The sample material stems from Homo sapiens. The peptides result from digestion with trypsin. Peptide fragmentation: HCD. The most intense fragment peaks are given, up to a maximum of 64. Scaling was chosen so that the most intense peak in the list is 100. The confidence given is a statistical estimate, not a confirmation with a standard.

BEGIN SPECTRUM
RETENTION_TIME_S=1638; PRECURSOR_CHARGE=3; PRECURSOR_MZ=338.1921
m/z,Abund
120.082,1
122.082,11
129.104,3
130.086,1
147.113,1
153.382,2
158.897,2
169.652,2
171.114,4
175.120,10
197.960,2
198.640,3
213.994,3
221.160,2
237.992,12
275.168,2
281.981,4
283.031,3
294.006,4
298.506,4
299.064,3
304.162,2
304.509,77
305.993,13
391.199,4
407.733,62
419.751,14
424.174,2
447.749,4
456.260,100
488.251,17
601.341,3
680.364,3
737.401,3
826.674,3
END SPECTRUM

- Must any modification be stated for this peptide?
  The answer is no.

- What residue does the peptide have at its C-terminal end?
  That is arginine (R).

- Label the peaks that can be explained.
  - 456.260: y8^2
- 304.509: y8^3
- 407.733: y7^2
- 488.251: y4
- 175.120: y1
- 447.749: y8-17^2
- 391.199: y3
- 171.114: a2
- 601.341: y5
- 304.162: y2

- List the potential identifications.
  1) TPGRIPSER, probability 99%